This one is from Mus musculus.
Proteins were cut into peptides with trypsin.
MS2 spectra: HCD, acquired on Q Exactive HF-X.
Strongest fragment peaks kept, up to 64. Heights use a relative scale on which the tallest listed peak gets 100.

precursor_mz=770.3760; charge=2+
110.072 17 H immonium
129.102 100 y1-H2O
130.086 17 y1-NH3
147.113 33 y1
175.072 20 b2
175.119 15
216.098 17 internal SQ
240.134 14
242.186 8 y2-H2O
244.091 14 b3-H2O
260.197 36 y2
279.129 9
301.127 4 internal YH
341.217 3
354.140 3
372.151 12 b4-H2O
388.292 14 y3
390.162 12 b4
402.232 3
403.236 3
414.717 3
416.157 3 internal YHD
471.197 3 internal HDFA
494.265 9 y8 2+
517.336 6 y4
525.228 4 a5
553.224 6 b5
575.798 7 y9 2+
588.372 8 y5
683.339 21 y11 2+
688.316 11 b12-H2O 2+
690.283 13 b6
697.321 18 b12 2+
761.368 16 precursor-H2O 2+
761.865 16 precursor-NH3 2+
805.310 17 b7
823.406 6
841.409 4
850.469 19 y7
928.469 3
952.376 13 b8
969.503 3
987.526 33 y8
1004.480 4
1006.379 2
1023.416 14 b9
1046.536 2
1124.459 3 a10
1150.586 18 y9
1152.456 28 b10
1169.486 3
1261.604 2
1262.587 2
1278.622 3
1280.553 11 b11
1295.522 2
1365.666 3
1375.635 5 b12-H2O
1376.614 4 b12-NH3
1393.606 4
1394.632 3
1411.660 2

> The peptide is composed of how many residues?
Length: 13 residues.

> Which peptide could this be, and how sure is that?
SSSQYHDFAEKLK (prob. 0.99)

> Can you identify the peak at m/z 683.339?
m/z 683.339 is due to y11 2+, that is, the last 11 residues (SQYHDFAEKLK), charge 2+.

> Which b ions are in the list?
b2, b4, b5, b6, b7, b8, b9, b10, b11 and b12.